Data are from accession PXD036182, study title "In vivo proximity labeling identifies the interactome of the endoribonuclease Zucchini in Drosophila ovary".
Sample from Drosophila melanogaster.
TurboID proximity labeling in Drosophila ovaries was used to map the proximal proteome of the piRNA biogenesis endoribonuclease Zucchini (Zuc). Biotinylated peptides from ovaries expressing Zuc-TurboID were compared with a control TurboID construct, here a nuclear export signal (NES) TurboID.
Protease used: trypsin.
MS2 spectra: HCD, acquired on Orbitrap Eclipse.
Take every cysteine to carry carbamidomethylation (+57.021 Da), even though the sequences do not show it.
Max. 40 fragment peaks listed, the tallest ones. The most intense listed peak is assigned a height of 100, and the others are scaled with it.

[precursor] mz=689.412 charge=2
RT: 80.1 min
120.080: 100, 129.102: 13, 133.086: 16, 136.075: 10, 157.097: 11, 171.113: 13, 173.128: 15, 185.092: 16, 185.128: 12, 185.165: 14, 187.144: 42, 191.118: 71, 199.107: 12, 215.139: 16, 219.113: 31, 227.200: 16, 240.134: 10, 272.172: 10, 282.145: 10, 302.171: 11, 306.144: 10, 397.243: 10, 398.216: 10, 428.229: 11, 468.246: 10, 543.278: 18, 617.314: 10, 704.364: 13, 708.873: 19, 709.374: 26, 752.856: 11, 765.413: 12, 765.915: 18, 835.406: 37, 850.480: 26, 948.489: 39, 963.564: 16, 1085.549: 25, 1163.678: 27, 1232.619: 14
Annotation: 129.10 y(1)-H2O, 136.08 immonium Y, 187.14 a(2), 215.14 b(2), 302.17 b(3), 397.24 b(4)-H2O, 850.48 y(6), 963.56 y(7), 1163.68 y(9)
Putative peptide: TLSLLWQLIYK
Certainty: fairly high
Modified residues: none
Formula: C68H108N14O16
Explained intensity: 21%
Bond coverage: 4 of 10
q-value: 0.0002
Organism: Drosophila melanogaster
Stretches of unproven order: T1-L2, W6-K11
Probably co-isolated: AFSPTTVTTGRGTEFEGAVIALFHLMATRNDK, charge 5, m/z 688.56; its peaks: 219.11 b(2), 306.14 b(3), 704.36 b(7), 835.41 y(7), 948.49 y(8), 1085.55 y(9), 1232.62 y(10)